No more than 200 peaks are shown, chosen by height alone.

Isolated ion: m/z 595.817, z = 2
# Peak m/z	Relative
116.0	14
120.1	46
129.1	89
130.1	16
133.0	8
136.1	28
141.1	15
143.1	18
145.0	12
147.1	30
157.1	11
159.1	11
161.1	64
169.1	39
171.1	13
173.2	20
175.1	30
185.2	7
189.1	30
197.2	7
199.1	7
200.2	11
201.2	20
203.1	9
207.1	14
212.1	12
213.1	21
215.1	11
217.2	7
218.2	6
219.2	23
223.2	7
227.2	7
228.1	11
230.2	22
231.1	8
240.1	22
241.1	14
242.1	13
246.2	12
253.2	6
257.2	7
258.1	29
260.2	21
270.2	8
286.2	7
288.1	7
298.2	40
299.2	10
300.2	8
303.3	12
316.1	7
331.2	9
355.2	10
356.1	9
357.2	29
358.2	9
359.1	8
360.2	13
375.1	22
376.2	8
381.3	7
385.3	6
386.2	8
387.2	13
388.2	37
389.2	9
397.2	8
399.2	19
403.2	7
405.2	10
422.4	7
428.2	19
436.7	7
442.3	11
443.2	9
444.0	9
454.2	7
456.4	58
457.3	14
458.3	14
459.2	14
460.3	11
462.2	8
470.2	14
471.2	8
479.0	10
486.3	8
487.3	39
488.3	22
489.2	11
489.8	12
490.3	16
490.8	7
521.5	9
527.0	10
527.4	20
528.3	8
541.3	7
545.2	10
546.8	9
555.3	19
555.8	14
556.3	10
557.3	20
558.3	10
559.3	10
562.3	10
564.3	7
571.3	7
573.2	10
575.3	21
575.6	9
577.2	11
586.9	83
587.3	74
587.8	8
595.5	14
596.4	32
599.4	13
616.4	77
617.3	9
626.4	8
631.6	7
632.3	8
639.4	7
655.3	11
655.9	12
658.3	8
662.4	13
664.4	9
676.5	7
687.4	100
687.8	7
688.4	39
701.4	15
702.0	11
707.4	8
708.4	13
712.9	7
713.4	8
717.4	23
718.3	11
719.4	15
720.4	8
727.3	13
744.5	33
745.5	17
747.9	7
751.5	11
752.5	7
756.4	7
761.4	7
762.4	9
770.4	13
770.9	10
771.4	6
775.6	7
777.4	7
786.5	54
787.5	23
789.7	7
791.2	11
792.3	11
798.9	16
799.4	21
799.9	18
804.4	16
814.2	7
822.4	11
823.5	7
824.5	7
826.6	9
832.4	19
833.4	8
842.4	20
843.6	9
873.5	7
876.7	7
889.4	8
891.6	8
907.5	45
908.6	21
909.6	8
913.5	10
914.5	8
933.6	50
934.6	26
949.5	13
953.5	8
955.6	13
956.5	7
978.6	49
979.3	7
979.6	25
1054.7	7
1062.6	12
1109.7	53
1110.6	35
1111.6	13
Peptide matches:
1) QEFVAC[Carbamidomethyl]PVLK: 99%
Modifications: carbamidomethylation on C6; Formula: C54H87N13O15S; Calculated monoisotopic mass: 1189.6165 Da; Intensity explained: 31%; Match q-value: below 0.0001; Source protein: Uncharacterized protein (Nmar_0659, A9A3C6); Residues: 56-65; Species: Nitrosopumilus maritimus; Observed mass: 1189.619 Da; Residues the ladder does not order: none
Peak annotations:
120.1 imm. F
129.1 y1-H2O
147.1 y1
230.2 a2
240.1 b2-H2O
258.1 b2
260.2 y2
387.2 b3-H2O
388.2 b3-NH3
389.2 b3-NH3 M+1
405.2 b3
456.4 y4
457.3 y4 M+1
486.3 b4-H2O
487.3 b4-NH3
557.3 b5-H2O
575.3 b5
586.9 p-H2O++
599.4 y5-NH3
616.4 y5
617.3 y5 M+1
687.4 y6
717.4 b6-H2O
786.5 y7
787.5 y7 M+1
832.4 b7
833.4 b7 M+1
913.5 b8-H2O
933.6 y8
934.6 y8 M+1
1062.6 y9

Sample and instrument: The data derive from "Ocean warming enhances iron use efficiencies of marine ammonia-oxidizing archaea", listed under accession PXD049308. The sample under study is from Nitrosopumilus maritimus SCM1. Sample details: strain: SCM1; material: whole cells; medium: trace metal clean medium with 1 mM ammonia. Enzymatic digestion was performed using trypsin. These spectra were measured on Orbitrap Fusion. Fragment tolerance: 0.5 m/z.